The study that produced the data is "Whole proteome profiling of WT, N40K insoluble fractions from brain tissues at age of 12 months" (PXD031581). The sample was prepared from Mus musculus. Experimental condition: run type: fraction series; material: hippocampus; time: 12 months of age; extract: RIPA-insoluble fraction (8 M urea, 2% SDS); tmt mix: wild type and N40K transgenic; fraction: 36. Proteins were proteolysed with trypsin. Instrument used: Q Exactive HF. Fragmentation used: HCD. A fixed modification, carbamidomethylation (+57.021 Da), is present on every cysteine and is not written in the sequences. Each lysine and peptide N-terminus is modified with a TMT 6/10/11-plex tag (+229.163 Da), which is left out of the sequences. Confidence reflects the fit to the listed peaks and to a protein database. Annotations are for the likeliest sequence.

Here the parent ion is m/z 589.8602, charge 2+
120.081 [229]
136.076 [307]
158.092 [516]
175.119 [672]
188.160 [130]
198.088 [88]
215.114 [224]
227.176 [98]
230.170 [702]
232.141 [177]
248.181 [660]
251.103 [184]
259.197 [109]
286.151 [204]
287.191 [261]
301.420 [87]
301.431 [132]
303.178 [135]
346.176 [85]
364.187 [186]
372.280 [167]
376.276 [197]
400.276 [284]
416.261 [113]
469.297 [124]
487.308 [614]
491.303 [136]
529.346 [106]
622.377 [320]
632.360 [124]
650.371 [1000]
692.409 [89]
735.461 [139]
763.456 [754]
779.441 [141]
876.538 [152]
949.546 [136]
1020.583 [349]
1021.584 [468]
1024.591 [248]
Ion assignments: 175.119 [y1 +R] | 232.141 [y2 +G] | 303.178 [y3 +A] | 416.261 [y4 +L] | 529.346 [y5 +L] | 692.409 [y6 +Y] | 779.441 [y7 +S] | 287.191 [b1 +G] | 400.276 [b2 +L] | 487.308 [b3 +S] | 650.371 [b4 +Y] | 763.456 [b5 +L] | 876.538 [b6 +L] | 158.092 [y1-NH3] | 215.114 [y2-NH3] | 286.151 [y3-NH3] | 469.297 [b3-H2O] | 632.360 [b4-H2O] | 259.197 [a1] | 372.280 [a2] | 622.377 [a4] | 735.461 [a5] | 227.176 [int LL] | 251.103 [int SY] | 346.176 [int LSY-H2O] | 364.187 [int LSY] | 136.076 [imm. Y] | 230.170 [intact tag]
Top candidate: GLSYLLAGR - almost certain, 99%
Chemical formula: C51[13C]4H92N13[15N]O14; Calculated mass: 1177.7022 Da; Precursor mass error: +3.1 ppm; Bond coverage: 8 of 8; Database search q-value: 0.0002; Source protein: Peroxisomal membrane protein PEX16 (Pex16, Q91XC9); Residues: 31-39; Species: Mus musculus